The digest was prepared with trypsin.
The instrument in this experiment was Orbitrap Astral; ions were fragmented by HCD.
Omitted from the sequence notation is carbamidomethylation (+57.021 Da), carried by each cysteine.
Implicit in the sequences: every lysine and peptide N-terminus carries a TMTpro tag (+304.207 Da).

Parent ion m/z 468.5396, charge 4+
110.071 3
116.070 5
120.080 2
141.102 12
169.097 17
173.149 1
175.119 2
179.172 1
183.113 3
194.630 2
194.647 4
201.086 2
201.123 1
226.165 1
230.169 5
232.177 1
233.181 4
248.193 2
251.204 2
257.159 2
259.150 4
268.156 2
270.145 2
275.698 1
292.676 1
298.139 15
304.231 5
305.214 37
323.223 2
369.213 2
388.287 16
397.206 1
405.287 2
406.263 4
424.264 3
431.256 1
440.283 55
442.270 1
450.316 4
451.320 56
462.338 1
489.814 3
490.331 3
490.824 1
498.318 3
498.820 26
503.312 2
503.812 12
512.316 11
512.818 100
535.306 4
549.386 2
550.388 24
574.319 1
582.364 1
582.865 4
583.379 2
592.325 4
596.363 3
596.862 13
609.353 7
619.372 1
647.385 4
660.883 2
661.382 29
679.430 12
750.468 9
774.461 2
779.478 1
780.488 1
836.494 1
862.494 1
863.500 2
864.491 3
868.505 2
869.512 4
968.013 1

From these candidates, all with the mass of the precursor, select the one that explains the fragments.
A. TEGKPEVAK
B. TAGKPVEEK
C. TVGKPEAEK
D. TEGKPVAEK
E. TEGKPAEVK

Candidate E. Match counts for b and y ions: 8 for A, 3 for B, 3 for C, 8 for D and 13 for E.

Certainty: 0.99
Fragment ions: 141.102 int(PA-28) | 169.097 int(PA) | 201.086 int(AE) | 226.165 y1^2+ | 275.698 y2^2+ | 298.139 int(PAE) | 305.214 intact tag | 397.206 int(PAEV) | 406.263 b1 | 424.264 y5^2+ | 451.320 y1 | 462.338 int(GK-28) | 490.331 int(GK) | 503.812 b4-18^2+ | 512.818 b4^2+ | 535.306 b2 | 550.388 y2 | 574.319 b3-18 | 592.325 b3 | 596.862 b6^2+ | 619.372 int(EGK) | 661.382 b7^2+ | 679.430 y3 | 750.468 y4